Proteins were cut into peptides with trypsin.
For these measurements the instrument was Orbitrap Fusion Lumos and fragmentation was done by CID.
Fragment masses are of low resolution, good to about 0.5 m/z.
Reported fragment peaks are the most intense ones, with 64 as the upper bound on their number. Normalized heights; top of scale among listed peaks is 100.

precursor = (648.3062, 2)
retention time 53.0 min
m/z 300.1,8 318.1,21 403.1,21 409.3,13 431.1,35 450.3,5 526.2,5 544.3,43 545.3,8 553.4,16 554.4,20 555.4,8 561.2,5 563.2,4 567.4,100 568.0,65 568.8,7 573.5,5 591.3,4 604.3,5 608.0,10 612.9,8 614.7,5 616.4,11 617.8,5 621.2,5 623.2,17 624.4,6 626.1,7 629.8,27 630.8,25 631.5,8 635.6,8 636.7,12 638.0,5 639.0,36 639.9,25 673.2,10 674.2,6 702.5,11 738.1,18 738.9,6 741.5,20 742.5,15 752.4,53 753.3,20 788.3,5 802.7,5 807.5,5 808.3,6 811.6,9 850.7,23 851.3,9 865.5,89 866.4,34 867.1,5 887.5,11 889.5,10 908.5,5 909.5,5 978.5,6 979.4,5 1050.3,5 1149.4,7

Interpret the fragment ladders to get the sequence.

With m/z 648.3062 and charge 2+, the precursor has a neutral mass of 1294.598 Da.

y series, C-terminal residue first, counted from water plus a proton (19.018):
y? 409.3: +390.3 = residues not identified by this step
y? 623.2: +213.9 = possibly D + V, or L/I + T (order not shown)
y? 752.4: +129.2 = E
y? 865.5: +113.1 = L/I
y? 978.5: +113.0 = L/I
Last y ion to MH+: 317.1 = possibly M + W (order not shown)

Take a proton (1.007) as the start and read the b series from the N-terminus:
b? 318.1: +317.1 = possibly M + W (order not shown)
b? 431.1: +113.0 = L/I
b? 544.3: +113.2 = L/I
b? 673.2: +128.9 = E
b? 788.3: +115.1 = D
b? 887.5: +99.2 = V
b? 1050.3: +162.8 = possibly Y
b? 1149.4: +99.1 = V
Gap from the last b ion to MH+ - H2O: 128.2 = K/Q

These singly charged ions give only part of the sequence: [gap 317.1]LLEDV[gap 162.8]V(K/Q). I and L are not distinguished.

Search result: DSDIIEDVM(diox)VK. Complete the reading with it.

317.1: DSD, 317.086 by calculation
162.8: M(diox), 163.030 by calculation
The whole peptide comes to 1294.596 Da, against 1294.598 measured.

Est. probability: 0.90
Annotation:
865.5 y7
752.4 y6
544.3 b5
639.0 precursor-H2O++
431.1 b4
866.4 y7 M+1
403.1 a4
318.1 b3
753.3 y6 M+1
623.2 y5
409.3 y3
887.5 b8
673.2 b6
300.1 b3-H2O
545.3 b5 M+1
1149.4 b10
624.4 y5 M+1
978.5 y8
1050.3 b9
526.2 b5-H2O
788.3 b7